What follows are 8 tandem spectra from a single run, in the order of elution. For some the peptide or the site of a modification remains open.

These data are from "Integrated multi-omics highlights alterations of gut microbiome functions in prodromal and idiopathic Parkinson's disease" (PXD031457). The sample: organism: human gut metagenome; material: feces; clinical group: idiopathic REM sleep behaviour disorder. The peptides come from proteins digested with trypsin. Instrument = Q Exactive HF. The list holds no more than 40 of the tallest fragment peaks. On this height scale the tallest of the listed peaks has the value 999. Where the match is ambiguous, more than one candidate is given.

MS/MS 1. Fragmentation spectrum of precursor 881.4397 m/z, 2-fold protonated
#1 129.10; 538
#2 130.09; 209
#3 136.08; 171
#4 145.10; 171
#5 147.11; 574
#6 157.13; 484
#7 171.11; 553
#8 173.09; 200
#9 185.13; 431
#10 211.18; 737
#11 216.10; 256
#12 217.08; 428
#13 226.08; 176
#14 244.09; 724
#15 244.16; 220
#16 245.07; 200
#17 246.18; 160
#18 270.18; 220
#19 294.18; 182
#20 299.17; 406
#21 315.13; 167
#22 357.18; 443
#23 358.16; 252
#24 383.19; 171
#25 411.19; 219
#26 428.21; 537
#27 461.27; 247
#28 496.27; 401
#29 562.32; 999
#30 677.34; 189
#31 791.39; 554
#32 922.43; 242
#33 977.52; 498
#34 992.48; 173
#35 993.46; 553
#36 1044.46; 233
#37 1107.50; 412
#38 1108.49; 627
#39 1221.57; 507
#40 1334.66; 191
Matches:
1. LANELLDAMNN[Deamidated]TGASVK (confidence 98%)
Intensity explained: 67%
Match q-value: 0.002
Assigned peaks:
#1 129.10; 538 [y1-H2O]
#2 130.09; 209 [y1-NH3]
#3 136.08; 171 [?]
#4 145.10; 171 [?]
#5 147.11; 574 [y1]
#6 157.13; 484 [a2]
#7 171.11; 553 [?]
#8 173.09; 200 [?]
#9 185.13; 431 [b2]
#10 211.18; 737 [?]
#11 216.10; 256 [int GAS]
#12 217.08; 428 [int N[Deamidated]T]
#13 226.08; 176 [int NE-H2O]
#14 244.09; 724 [int NE]
#15 244.16; 220 [?]
#16 245.07; 200 [?]
#17 246.18; 160 [y2]
#18 270.18; 220 [?]
#19 294.18; 182 [?]
#20 299.17; 406 [b3]
#21 315.13; 167 [int ANE]
#22 357.18; 443 [int NEL]
#23 358.16; 252 [?]
#24 383.19; 171 [?]
#25 411.19; 219 [b4-NH3]
#26 428.21; 537 [b4]
#27 461.27; 247 [y5]
#28 496.27; 401 [?]
#29 562.32; 999 [y6]
#30 677.34; 189 [y7]
#31 791.39; 554 [y8]
#32 922.43; 242 [y9]
#33 977.52; 498 [?]
#34 992.48; 173 [?]
#35 993.46; 553 [y10]
#36 1044.46; 233 [?]
#37 1107.50; 412 [?]
#38 1108.49; 627 [y11]
#39 1221.57; 507 [y12]
#40 1334.66; 191 [y13]

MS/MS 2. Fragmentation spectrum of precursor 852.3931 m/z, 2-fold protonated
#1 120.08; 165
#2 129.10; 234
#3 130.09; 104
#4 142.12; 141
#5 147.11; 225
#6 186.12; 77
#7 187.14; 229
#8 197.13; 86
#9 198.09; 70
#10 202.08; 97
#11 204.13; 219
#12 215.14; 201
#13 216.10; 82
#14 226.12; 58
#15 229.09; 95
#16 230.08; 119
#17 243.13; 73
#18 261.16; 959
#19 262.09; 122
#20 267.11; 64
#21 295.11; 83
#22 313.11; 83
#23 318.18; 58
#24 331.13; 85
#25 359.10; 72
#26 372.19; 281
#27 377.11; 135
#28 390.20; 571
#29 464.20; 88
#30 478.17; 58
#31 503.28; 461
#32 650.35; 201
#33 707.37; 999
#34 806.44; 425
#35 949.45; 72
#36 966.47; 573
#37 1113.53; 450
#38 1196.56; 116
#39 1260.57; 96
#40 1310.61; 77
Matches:
1. ITN[Deamidated]NM[Oxidation]FC[Carbamidomethyl]VGFLEGGK (confidence 55%)
2. ITNN[Deamidated]M[Oxidation]FC[Carbamidomethyl]VGFLEGGK (confidence 45%)
Assigned peaks under the best match:
#1 120.08; 165 [imm(F)]
#2 129.10; 234 [y1-H2O]
#3 130.09; 104 [y1-NH3]
#4 142.12; 141 [?]
#5 147.11; 225 [y1]
#6 186.12; 77 [y2-H2O]
#7 187.14; 229 [a2]
#8 197.13; 86 [b2-H2O]
#9 198.09; 70 [?]
#10 202.08; 97 [int N[Deamidated]N-CO]
#11 204.13; 219 [y2]
#12 215.14; 201 [b2]
#13 216.10; 82 [?]
#14 226.12; 58 [?]
#15 229.09; 95 [?]
#16 230.08; 119 [int N[Deamidated]N]
#17 243.13; 73 [int LE]
#18 261.16; 959 [y3]
#19 262.09; 122 [int NM[Oxidation]]
#20 267.11; 64 [?]
#21 295.11; 83 [?]
#22 313.11; 83 [int TN[Deamidated]N-H2O]
#23 318.18; 58 [int GFL]
#24 331.13; 85 [int TN[Deamidated]N]
#25 359.10; 72 [?]
#26 372.19; 281 [y4-H2O]
#27 377.11; 135 [int N[Deamidated]NM[Oxidation]]
#28 390.20; 571 [y4]
#29 464.20; 88 [?]
#30 478.17; 58 [?]
#31 503.28; 461 [y5]
#32 650.35; 201 [y6]
#33 707.37; 999 [y7]
#34 806.44; 425 [y8]
#35 949.45; 72 [y9-NH3]
#36 966.47; 573 [y9]
#37 1113.53; 450 [y10]
#38 1196.56; 116 [?]
#39 1260.57; 96 [y11]
#40 1310.61; 77 [?]

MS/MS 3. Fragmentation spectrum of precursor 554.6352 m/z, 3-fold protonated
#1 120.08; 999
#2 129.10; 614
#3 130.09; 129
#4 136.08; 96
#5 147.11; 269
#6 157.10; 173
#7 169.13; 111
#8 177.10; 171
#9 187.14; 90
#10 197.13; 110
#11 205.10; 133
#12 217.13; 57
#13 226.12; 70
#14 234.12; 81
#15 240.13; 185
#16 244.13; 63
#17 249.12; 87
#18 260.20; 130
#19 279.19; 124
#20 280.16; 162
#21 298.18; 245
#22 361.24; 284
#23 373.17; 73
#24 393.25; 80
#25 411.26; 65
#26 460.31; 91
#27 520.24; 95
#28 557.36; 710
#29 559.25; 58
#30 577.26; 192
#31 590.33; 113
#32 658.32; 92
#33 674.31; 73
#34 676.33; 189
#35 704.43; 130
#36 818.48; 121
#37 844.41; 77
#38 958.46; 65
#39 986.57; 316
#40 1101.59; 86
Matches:
1. KILADMAVNDPAGFAK isolated at M+1 (confidence 60%)
2. KESITLTDDEKAALK (confidence 15%)
Assigned peaks under the best match:
#1 120.08; 999 [imm(F)]
#2 129.10; 614 [y1-H2O]
#3 130.09; 129 [y1-NH3]
#4 136.08; 96 [?]
#5 147.11; 269 [y1]
#6 157.10; 173 [?]
#7 169.13; 111 [b3-H2O++]
#8 177.10; 171 [?]
#9 187.14; 90 [?]
#10 197.13; 110 [?]
#11 205.10; 133 [?]
#12 217.13; 57 [?]
#13 226.12; 70 [int PAG]
#14 234.12; 81 [?]
#15 240.13; 185 [?]
#16 244.13; 63 [?]
#17 249.12; 87 [?]
#18 260.20; 130 [?]
#19 279.19; 124 [?]
#20 280.16; 162 [?]
#21 298.18; 245 [?]
#22 361.24; 284 [?]
#23 373.17; 73 [?]
#24 393.25; 80 [?]
#25 411.26; 65 [?]
#26 460.31; 91 [?]
#27 520.24; 95 [?]
#28 557.36; 710 [?]
#29 559.25; 58 [?]
#30 577.26; 192 [?]
#31 590.33; 113 [y6]
#32 658.32; 92 [?]
#33 674.31; 73 [?]
#34 676.33; 189 [?]
#35 704.43; 130 [?]
#36 818.48; 121 [?]
#37 844.41; 77 [?]
#38 958.46; 65 [?]
#39 986.57; 316 [?]
#40 1101.59; 86 [?]

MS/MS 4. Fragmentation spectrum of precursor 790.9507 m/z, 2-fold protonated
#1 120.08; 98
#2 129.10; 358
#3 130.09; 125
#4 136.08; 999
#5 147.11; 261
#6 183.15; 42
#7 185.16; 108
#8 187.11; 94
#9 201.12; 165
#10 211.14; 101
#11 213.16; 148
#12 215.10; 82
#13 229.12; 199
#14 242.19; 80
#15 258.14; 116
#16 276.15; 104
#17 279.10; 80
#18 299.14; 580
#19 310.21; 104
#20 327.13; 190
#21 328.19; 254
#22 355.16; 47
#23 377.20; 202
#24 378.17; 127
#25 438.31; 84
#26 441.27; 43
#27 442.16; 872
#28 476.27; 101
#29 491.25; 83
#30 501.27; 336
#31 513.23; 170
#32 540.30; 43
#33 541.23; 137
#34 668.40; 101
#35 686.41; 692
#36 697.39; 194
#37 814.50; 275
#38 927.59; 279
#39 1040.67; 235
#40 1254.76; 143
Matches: none found

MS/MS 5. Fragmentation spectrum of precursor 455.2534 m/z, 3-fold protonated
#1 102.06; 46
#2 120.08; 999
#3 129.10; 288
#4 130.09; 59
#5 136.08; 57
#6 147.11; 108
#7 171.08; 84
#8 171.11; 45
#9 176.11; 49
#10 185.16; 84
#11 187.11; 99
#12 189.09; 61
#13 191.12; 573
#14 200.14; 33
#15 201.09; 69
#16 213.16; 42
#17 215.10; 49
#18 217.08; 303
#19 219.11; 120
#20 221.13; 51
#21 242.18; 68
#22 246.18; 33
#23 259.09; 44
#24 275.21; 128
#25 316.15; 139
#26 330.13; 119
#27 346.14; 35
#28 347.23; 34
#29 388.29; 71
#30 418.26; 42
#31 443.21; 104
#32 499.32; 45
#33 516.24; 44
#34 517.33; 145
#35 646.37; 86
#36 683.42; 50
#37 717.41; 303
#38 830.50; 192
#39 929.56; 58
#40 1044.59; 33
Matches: no peptide assigned

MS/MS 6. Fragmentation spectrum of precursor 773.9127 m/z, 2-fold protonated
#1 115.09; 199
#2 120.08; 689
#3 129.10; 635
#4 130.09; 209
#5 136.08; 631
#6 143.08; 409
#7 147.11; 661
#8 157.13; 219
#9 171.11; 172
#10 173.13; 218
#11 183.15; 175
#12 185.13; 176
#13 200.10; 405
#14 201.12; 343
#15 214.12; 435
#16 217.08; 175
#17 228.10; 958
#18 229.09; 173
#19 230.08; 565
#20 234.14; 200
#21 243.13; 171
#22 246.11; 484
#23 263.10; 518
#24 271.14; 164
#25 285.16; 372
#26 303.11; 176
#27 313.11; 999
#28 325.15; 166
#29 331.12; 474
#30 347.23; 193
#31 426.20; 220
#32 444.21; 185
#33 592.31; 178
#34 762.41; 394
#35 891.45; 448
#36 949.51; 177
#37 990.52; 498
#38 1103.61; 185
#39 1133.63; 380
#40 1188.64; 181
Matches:
1. NN[Deamidated]TLLVEGINMVTK (confidence 55%)
2. N[Deamidated]NTLLVEGINMVTK (confidence 45%)
Assigned peaks under the best match:
#1 115.09; 199 [?]
#2 120.08; 689 [?]
#3 129.10; 635 [y1-H2O]
#4 130.09; 209 [y1-NH3]
#5 136.08; 631 [?]
#6 143.08; 409 [?]
#7 147.11; 661 [y1]
#8 157.13; 219 [?]
#9 171.11; 172 [?]
#10 173.13; 218 [?]
#11 183.15; 175 [?]
#12 185.13; 176 [?]
#13 200.10; 405 [?]
#14 201.12; 343 [?]
#15 214.12; 435 [?]
#16 217.08; 175 [?]
#17 228.10; 958 [?]
#18 229.09; 173 [?]
#19 230.08; 565 [b2]
#20 234.14; 200 [?]
#21 243.13; 171 [?]
#22 246.11; 484 [?]
#23 263.10; 518 [?]
#24 271.14; 164 [?]
#25 285.16; 372 [int GIN]
#26 303.11; 176 [?]
#27 313.11; 999 [b3-H2O]
#28 325.15; 166 [?]
#29 331.12; 474 [b3]
#30 347.23; 193 [y3]
#31 426.20; 220 [b4-H2O]
#32 444.21; 185 [b4]
#33 592.31; 178 [y5]
#34 762.41; 394 [y7]
#35 891.45; 448 [y8]
#36 949.51; 177 [?]
#37 990.52; 498 [y9]
#38 1103.61; 185 [y10]
#39 1133.63; 380 [?]
#40 1188.64; 181 [?]

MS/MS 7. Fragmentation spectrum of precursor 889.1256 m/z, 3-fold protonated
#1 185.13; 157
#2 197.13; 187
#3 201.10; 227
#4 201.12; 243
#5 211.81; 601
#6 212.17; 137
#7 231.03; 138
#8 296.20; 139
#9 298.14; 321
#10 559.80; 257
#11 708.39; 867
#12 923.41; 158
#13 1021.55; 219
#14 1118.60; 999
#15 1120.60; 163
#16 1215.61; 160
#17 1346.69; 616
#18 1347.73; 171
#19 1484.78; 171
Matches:
1. LTVTGGNGETFQLPMPAELPTYSLK isolated at M+1 (confidence 60%)
Assigned peaks:
#1 185.13; 157 [?]
#2 197.13; 187 [b2-H2O]
#3 201.10; 227 [?]
#4 201.12; 243 [int TV]
#5 211.81; 601 [?]
#6 212.17; 137 [?]
#7 231.03; 138 [?]
#8 296.20; 139 [b3-H2O]
#9 298.14; 321 [int PAE]
#10 559.80; 257 [y10++]
#11 708.39; 867 [y6]
#12 923.41; 158 [?]
#13 1021.55; 219 [y9]
#14 1118.60; 999 [y10]
#15 1120.60; 163 [?]
#16 1215.61; 160 [?]
#17 1346.69; 616 [y12]
#18 1347.73; 171 [?]
#19 1484.78; 171 [?]

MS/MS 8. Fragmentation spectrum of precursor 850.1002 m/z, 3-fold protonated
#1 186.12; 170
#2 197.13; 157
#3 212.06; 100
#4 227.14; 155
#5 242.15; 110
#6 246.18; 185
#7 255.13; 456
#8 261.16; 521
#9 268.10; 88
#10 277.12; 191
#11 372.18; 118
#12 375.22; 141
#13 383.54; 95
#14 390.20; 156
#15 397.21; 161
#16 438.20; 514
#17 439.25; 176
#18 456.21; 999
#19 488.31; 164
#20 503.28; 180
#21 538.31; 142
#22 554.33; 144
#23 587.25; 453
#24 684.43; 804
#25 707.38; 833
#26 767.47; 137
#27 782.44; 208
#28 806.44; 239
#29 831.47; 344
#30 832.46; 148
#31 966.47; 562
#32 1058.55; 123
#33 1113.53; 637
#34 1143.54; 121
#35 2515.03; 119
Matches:
1. TGKPAVEVFEEAMNNVM[Oxidation]PVLEVK isolated at M+1 (confidence 80%)
2. TGKPAVEVFEEAM[Oxidation]NNVMPVLEVK isolated at M+1 (confidence 5%)
Assigned peaks under the best match:
#1 186.12; 170 [?]
#2 197.13; 157 [?]
#3 212.06; 100 [?]
#4 227.14; 155 [?]
#5 242.15; 110 [?]
#6 246.18; 185 [y2]
#7 255.13; 456 [?]
#8 261.16; 521 [?]
#9 268.10; 88 [?]
#10 277.12; 191 [?]
#11 372.18; 118 [?]
#12 375.22; 141 [y3]
#13 383.54; 95 [?]
#14 390.20; 156 [?]
#15 397.21; 161 [int PAVE]
#16 438.20; 514 [?]
#17 439.25; 176 [int PVLE]
#18 456.21; 999 [?]
#19 488.31; 164 [y4]
#20 503.28; 180 [?]
#21 538.31; 142 [?]
#22 554.33; 144 [b6]
#23 587.25; 453 [?]
#24 684.43; 804 [y6]
#25 707.38; 833 [?]
#26 767.47; 137 [?]
#27 782.44; 208 [b8]
#28 806.44; 239 [?]
#29 831.47; 344 [y7]
#30 832.46; 148 [?]
#31 966.47; 562 [?]
#32 1058.55; 123 [b10]
#33 1113.53; 637 [?]
#34 1143.54; 121 [?]
#35 2515.03; 119 [?]